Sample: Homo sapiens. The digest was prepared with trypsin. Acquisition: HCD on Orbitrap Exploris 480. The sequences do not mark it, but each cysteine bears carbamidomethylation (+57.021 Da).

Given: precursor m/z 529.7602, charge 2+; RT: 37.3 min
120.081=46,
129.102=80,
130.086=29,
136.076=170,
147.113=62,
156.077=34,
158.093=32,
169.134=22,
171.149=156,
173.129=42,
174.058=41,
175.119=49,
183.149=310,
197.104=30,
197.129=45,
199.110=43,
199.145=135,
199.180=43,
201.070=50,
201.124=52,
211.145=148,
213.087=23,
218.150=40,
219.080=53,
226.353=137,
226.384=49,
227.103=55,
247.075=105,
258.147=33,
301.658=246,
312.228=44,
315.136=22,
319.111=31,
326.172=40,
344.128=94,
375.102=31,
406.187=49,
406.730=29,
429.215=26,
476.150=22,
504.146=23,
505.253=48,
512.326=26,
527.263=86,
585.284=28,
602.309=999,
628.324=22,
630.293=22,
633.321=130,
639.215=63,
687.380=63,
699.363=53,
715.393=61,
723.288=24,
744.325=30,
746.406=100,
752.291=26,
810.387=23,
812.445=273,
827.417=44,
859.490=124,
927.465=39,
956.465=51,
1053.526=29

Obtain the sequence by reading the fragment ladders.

The 2+ precursor ion, m/z 529.7602, has neutral mass 1057.506 Da.

y ions, from the C-terminus, starting at water plus a proton (19.018):
y1 175.119: +156.101 = R
y3 406.187: +231.068 = perhaps A + C(+57.02) (order unknown)
y4 505.253: +99.066 = V
y5 602.309: +97.056 = P
y6 715.393: +113.084 = L/I
y7 812.445: +97.052 = P
y8 927.465: +115.020 = D
Spacing between the final y ion and MH+: 131.05 = M

b series from the N-terminal end, starting value H+ (1.007):
b2 247.075: +246.068 = perhaps D + M (order unknown)
b3 344.128: +97.053 = P

So far the sequence reads MDPLPV<231.068>R, with masses in place of the unread parts. Mass does not tell L from I, so L stands for either.

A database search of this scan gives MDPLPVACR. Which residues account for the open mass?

AC(+57.02) weighs 231.068, for the gap of 231.068.
The whole peptide comes to 1057.505 Da, against 1057.506 measured.

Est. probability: 0.99
Peak labels: y1-NH3 158.093; int PV-CO 169.134; y1 175.119; int PL-CO 183.149; int PV 197.129; int PL 211.145; int DP 213.087; a2 219.080; b2 247.075; y5^2 301.658; int DPL 326.172; b3 344.128; y3 406.187; y7^2 406.730; y4 505.253; y5-NH3 585.284; y5 602.309; y6 715.393; y7 812.445; y8 927.465
Probable co-eluting peptide: VVLIGESGVGK/2 at m/z 529.32, with y1 147.113; b2 199.145; b3 312.228; y7 633.321; y8 746.406; y9 859.490